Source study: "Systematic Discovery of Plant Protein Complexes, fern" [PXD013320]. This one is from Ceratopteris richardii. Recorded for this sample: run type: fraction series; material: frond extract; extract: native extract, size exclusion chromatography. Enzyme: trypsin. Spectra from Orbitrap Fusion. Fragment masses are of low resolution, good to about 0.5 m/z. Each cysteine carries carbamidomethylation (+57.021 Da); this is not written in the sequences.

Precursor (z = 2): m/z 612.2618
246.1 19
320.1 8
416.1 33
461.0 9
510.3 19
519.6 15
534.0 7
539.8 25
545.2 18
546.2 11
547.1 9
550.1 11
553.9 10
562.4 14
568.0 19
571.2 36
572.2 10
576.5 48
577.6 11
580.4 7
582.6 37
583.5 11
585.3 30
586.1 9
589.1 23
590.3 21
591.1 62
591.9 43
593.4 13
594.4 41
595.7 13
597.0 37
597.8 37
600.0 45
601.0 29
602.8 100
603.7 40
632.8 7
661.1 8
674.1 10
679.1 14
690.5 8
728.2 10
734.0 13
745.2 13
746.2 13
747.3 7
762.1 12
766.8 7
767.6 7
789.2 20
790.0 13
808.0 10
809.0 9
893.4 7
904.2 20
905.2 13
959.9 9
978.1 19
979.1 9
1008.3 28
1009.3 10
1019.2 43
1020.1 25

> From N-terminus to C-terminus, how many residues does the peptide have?
It has 11 residues.

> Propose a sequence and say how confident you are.
1. GFDDDEEGLAR	near certain

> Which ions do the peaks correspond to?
{"y2": 246.1, "y4": 416.1, "y9++": 510.3, "y5": 545.2, "b5": 550.1, "b6-H2O": 661.1, "y6": 674.1, "b6": 679.1, "y7": 789.2, "b7": 808.0, "y8": 904.2, "y8 13C": 905.2, "b9": 978.1, "b9 13C": 979.1, "y9": 1019.2, "y9 13C": 1020.1}

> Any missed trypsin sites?
No.

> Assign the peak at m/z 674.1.
The signal at m/z 674.1 is annotated y6: the last 6 residues (EEGLAR), charge 1+.